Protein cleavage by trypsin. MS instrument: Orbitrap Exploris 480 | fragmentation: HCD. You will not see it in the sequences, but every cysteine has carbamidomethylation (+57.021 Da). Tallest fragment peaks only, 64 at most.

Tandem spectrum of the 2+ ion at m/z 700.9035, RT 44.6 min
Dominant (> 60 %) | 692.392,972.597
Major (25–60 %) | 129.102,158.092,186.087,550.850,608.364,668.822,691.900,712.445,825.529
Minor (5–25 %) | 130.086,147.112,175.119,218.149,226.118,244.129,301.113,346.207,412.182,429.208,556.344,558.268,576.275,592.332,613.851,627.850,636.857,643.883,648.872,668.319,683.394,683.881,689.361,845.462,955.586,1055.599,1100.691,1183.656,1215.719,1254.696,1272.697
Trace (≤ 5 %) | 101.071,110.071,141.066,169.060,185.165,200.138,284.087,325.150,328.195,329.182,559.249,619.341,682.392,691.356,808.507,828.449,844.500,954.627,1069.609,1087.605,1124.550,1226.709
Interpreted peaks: 101.071 -> imm Q; 129.102 -> y1-18; 130.086 -> y1-17; 147.112 -> y1; 158.092 -> a2; 169.060 -> b2-17; 186.087 -> b2; 200.138 -> y2-18; 218.149 -> y2; 244.129 -> int. DK; 284.087 -> b3-17; 301.113 -> b3; 328.195 -> y3-18; 329.182 -> y3-17; 346.207 -> y3; 412.182 -> b4-17; 429.208 -> b4; 550.850 -> y9^2; 556.344 -> y5; 558.268 -> b5-18; 559.249 -> b5-17; 576.275 -> b5; 592.332 -> b10^2; 608.364 -> y10^2; 619.341 -> b11-17^2; 627.850 -> b11^2; 643.883 -> y11^2; 689.361 -> b6; 691.900 -> parent-18^2; 692.392 -> parent-17^2; 712.445 -> y6; 808.507 -> y7-17; 825.529 -> y7; 845.462 -> b7; 972.597 -> y8; 1055.599 -> b9; 1100.691 -> y9; 1183.656 -> b10; 1215.719 -> y10; 1254.696 -> b11
Sequence: NADKFIRPLQAK (prob. 99%)
Precursor error: -0.8 ppm | Bonds covered: 10 of 11 | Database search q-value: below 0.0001